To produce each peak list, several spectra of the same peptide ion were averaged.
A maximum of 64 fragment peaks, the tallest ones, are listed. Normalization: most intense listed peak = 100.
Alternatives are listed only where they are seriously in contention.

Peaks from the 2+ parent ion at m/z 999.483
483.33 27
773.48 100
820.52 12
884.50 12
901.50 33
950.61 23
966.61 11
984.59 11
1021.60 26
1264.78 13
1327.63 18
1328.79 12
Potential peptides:
- GGDGGIDVELALQPEPM[Oxidation]QR (fairly high)
PTMs: oxidation on M17
Calculated mass: 1996.9524 Da
Explained intensity: 66%
Bonds covered: 4 of 18
Labelled peaks:
773.48,y6
901.50,y7 +Q
1327.63,y11
984.59,b11
884.50,y7-NH3
966.61,b11-H2O
1328.79,y11 iso1

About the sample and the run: Origin (species): Zea mays. Fragmentation mode: HCD. Low-resolution MS/MS; allow 0.5 m/z on fragment masses.